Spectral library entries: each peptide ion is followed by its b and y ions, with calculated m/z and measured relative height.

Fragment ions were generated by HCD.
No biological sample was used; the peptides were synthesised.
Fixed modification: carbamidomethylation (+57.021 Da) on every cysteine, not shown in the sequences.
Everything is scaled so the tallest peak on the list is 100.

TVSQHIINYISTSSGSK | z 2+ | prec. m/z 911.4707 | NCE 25
147.113 6.00% y_1
201.123 18.01% b_2
234.145 5.00% y_2
288.155 6.00% b_3
291.166 16.00% y_3
378.198 10.00% y_4
416.214 6.00% b_4
465.230 11.00% y_5
553.273 52.98% b_5
566.278 14.00% y_6
653.310 58.01% y_7
666.357 66.99% b_6
703.867 39.99% y_13 2+
766.394 20.00% y_8
767.897 10.00% y_14 2+
779.441 29.00% b_7
811.413 89.01% y_15 2+
860.947 4.00% y_16 2+
893.484 21.00% b_8
929.457 21.00% y_9
1043.500 60.01% y_10
1056.547 15.00% b_9
1156.584 100.00% y_11
1169.631 27.00% b_10
1256.663 3.00% b_11
1269.668 52.98% y_12
1406.727 36.01% y_13
1621.818 8.00% y_15

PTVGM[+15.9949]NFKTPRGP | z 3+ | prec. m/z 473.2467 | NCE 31
116.071 8.00% y_1
173.092 6.00% y_2
199.108 34.01% b_2
213.627 2.00% y_4 2+
264.150 3.00% y_5 2+
298.176 2.00% b_3
328.198 2.00% y_6 2+
329.193 4.00% y_3
355.198 5.00% b_4
401.732 3.00% y_7 2+
426.246 75.00% y_4
458.754 11.00% y_8 2+
496.747 2.00% b_9 2+
502.233 3.00% b_5
527.294 79.98% y_5
532.271 12.00% y_9 2+
560.782 85.01% y_10 2+
610.316 81.01% y_11 2+
616.276 7.00% b_6
651.835 12.00% b_12 2+
655.389 48.00% y_6
660.840 100.00% y_12 2+
763.344 1.00% b_7
802.457 15.00% y_7
916.500 13.00% y_8
1120.557 6.00% y_10

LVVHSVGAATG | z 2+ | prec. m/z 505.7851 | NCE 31
177.087 100.00% y_2
213.160 22.00% b_2
248.124 7.00% y_3
312.228 2.00% b_3
346.708 2.00% b_7 2+
382.227 4.00% b_8 2+
417.745 4.00% b_9 2+
449.287 17.00% b_4
468.269 10.00% b_10 2+
536.319 18.01% b_5
635.388 13.00% b_6
692.409 21.00% b_7
763.446 66.99% b_8
798.410 6.00% y_9
834.483 73.00% b_9

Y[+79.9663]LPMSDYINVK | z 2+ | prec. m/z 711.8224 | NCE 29
147.113 3.00% y_1
246.181 2.00% y_2
357.121 8.00% b_2
360.224 5.00% y_3
454.174 3.00% b_3
473.308 3.00% y_4
485.239 1.00% y_8 2+
533.766 100.00% y_9 2+
590.308 2.00% y_10 2+
636.372 5.00% y_5
751.398 5.00% y_6
838.430 35.01% y_7
969.471 14.00% y_8
1066.524 41.99% y_9

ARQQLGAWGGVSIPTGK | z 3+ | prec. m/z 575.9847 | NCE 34
147.113 13.00% y_1
204.134 13.00% y_2
299.177 1.00% b_5 2+
305.182 9.00% y_3
351.213 2.00% y_7 2+
356.204 2.00% b_3
363.206 2.00% b_7 2+
402.235 100.00% y_4
456.246 6.00% b_8 2+
484.263 10.00% b_4
484.757 11.00% b_9 2+
501.274 2.00% y_10 2+
513.267 5.00% b_10 2+
515.319 7.00% y_5
597.347 8.00% b_5
602.351 29.00% y_6
654.368 20.00% b_6
701.419 6.00% y_7
725.405 60.99% b_7
758.441 15.00% y_8
790.421 2.00% b_16 2+
815.462 33.01% y_9
911.485 9.00% b_8
968.506 4.00% b_9
1001.541 4.00% y_10
1025.528 14.00% b_10
1072.579 1.00% y_11
1124.596 1.00% b_11
1211.628 2.00% b_12

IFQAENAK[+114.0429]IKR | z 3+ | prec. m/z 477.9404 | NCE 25
175.119 2.00% y_1
261.160 15.00% b_2
389.218 3.00% b_3
422.262 3.00% y_6 2+
486.783 4.00% y_7 2+
522.301 38.99% y_8 2+
586.331 100.00% y_9 2+
658.436 4.00% y_4
659.865 97.02% y_10 2+
729.473 2.00% y_5
843.516 3.00% y_6
972.559 2.00% y_7
1043.596 2.00% y_8

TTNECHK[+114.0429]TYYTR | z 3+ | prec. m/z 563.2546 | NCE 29
203.103 17.00% b_2
276.167 3.00% y_2
439.230 10.00% y_3
446.188 1.00% b_4
473.243 3.00% y_6 2+
493.211 1.00% b_7 2+
541.773 8.00% y_7 2+
602.293 14.00% y_4
621.788 21.00% y_8 2+
686.309 18.99% y_9 2+
703.341 18.01% y_5
743.331 100.00% y_10 2+
793.854 28.00% y_11 2+
945.479 8.00% y_6
1082.538 4.00% y_7
1242.568 1.00% y_8

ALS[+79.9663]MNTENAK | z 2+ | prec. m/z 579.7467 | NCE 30
147.113 38.99% y_1
185.128 30.00% b_2
218.150 11.00% y_2
332.193 20.00% y_3
352.127 17.00% b_3
461.235 18.01% y_4
562.283 40.99% y_5
676.326 100.00% y_6
807.367 31.01% y_7
974.365 52.00% y_8
1012.381 6.00% b_9